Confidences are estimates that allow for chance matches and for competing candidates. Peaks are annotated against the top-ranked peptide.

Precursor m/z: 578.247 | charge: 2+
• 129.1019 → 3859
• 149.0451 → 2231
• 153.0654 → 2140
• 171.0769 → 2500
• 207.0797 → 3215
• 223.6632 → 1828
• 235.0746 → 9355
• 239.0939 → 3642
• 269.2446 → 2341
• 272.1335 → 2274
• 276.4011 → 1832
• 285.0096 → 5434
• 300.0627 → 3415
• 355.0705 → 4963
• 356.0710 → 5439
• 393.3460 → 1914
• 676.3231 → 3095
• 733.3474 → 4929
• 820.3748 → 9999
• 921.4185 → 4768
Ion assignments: y5 at 676.3231 | y6 +G at 733.3474 | y7 +S at 820.3748 | y8 +T at 921.4185 | b2 +M[+15.9949]S at 235.0746 | y2-17 at 272.1335 | b2-64 at 171.0769 | a2 at 207.0797
Proposed sequence: M[+15.9949]STSGC[+57.0215]LNNR
How sure: 90%
Bond coverage: 4 of 9
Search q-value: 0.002
Protein: Integrin beta-2-like protein (Itgb2l, Q3UV74)
Precursor neutral mass: 1154.479 Da
Order not fixed by the main ion series: M1-S2, C6-R10

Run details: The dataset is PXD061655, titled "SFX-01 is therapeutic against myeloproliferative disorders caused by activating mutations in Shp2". The sample analysed here came from Mus musculus. Sample details: material: CD11b+ myeloid bone marrow cells; genotype: Ptpn11 D61G heterozygous; time: 2 h; medium: serum-free medium; extract: TiO2-enriched phosphopeptides. Peptides were generated by digestion with trypsin. The measurements were made on Q Exactive.